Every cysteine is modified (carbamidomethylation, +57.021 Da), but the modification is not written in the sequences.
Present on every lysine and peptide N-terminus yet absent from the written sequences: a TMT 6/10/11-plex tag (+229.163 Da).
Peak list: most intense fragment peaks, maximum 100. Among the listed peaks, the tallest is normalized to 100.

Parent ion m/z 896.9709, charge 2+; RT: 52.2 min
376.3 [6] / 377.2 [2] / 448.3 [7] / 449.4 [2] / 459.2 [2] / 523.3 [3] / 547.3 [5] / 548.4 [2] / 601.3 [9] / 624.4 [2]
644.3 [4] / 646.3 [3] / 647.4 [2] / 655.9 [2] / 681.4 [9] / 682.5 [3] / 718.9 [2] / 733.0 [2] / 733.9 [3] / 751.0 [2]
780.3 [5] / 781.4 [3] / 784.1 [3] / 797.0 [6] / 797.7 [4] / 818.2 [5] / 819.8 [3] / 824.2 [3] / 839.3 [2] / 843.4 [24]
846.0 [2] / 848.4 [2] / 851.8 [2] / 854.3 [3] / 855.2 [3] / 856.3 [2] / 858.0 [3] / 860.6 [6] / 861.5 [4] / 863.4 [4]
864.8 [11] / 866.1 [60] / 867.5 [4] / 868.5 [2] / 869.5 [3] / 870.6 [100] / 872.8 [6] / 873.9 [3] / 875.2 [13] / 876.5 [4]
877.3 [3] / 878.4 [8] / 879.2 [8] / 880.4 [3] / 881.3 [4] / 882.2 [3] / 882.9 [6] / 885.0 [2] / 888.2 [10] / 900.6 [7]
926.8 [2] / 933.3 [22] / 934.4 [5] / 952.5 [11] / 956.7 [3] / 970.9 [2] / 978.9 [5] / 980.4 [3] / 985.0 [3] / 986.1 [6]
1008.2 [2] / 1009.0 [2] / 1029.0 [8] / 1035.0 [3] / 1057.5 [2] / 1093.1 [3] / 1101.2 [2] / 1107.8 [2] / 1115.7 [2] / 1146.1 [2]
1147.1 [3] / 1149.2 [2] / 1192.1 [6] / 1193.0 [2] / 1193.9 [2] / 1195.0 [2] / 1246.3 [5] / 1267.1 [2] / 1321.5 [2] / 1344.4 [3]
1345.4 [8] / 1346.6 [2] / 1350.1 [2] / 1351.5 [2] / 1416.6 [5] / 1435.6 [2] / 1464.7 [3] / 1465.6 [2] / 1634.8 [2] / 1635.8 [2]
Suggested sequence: VISDCECVPQK
Conf.: good
Precursor error: +0.4 ppm; Bonds covered: 5 of 10; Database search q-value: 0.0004; Source protein: HAUS augmin-like complex subunit 6 (HAUS6, Q7Z4H7); Position in protein: 658-668; Measured neutral mass: 1791.927 Da; Order taken from the database: I2-D4, C5-E6, C7-V8, P9-Q10
Interpreted peaks: y1 376.3 | y1 13C 377.2 | y3 601.3 | b4 644.3 | y5-NH3 843.4 | p-H2O 2+ 888.2 | b6 933.3 | b6 13C 934.4 | y10 1464.7 | y10 13C 1465.6

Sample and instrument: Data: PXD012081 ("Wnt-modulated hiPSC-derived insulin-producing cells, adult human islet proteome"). Organism of origin: Homo sapiens. Sample details: run type: fraction series; material: hiPSC-derived pancreatic endocrine cells and adult pancreatic islets (mixed in TMT pool); extract: basic pH reversed-phase peptide fraction. The peptides come from proteins digested with trypsin. Spectra were recorded on Orbitrap Fusion using CID fragmentation. The fragment scans are low resolution (about ±0.5 m/z).